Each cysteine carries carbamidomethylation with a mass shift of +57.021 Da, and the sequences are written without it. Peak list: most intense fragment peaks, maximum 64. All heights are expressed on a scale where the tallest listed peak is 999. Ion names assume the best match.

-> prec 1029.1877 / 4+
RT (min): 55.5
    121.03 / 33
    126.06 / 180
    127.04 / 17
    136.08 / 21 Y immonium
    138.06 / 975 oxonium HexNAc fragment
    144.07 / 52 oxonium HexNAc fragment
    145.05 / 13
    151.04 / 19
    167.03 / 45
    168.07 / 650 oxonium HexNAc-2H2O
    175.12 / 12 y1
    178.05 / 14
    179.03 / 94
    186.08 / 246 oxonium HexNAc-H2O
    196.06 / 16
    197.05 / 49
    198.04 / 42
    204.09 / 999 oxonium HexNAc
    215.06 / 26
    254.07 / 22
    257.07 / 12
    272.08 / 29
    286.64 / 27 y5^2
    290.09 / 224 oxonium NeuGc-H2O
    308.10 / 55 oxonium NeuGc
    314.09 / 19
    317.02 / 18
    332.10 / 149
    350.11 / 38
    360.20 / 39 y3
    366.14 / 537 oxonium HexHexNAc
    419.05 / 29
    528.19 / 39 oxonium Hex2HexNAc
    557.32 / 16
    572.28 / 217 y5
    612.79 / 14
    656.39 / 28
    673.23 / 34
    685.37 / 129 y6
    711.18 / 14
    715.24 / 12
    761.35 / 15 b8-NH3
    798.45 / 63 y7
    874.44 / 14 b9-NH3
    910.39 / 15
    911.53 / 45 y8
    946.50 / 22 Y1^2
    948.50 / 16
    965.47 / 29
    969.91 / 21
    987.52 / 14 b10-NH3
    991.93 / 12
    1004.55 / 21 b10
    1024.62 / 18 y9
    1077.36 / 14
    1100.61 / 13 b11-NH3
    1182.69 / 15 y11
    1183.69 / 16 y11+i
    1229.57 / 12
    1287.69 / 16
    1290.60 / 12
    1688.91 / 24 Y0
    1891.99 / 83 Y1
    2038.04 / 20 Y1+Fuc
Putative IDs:
1. YTGN[Glycan:HexNAc5Hex4Fuc1NeuGc2]ASALLILPDQGR selected as M+1 [0.90]
PTMs: an N-glycan of composition HexNAc5Hex4Fuc1NeuGc2 on N4; Elemental formula: C166H270N28O91; Matched intensity: 80%

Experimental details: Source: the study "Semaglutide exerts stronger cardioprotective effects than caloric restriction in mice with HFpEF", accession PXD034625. Source species: Mus musculus. Recorded for this sample: material: blood plasma. Digestion: trypsin. Fragmentation: HCD.